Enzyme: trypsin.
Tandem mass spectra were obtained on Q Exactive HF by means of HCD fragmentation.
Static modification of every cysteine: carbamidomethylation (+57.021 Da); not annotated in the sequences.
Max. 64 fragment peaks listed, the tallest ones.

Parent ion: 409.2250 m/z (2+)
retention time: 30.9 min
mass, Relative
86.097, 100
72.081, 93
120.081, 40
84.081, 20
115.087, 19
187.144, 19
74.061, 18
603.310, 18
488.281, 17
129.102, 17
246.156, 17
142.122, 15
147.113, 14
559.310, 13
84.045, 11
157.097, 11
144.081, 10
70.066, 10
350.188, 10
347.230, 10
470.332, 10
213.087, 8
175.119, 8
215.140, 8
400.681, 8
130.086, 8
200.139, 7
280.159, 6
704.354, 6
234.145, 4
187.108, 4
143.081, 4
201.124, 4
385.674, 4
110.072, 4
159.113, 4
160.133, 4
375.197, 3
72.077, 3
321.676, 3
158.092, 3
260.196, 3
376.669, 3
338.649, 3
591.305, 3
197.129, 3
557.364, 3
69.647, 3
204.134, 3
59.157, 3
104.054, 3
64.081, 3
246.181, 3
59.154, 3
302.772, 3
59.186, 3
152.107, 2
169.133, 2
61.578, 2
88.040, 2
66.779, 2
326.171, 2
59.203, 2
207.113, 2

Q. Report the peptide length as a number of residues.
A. A total of 7 residues.

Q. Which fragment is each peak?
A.
y1+ +R	175.119
y2+ +A	246.156
y3+ +E	375.197
y4+ +L	488.281
y5+ +D	603.310
y6+ +T	704.354
b2+ +LT	215.140
y1-NH3+	158.092
b2-H2O+	197.129
a2+	187.144
imm. T	74.061
imm. E-H2O	84.045
imm. L/I	86.097
imm. D	88.040

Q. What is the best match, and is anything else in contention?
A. LTDLEAR
Estimated confidence: 99%

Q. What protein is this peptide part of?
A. Short stop/Kakapo long isoform (shot, Q7KJN8), residues 517 to 523.

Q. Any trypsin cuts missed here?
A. None present.

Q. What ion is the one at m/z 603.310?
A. The ion observed at m/z 603.310 is y5+. It represents the last 5 residues (DLEAR), charge 1+.

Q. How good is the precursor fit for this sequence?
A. The theoretical m/z is 409.2243, which gives an error of +1.6 ppm.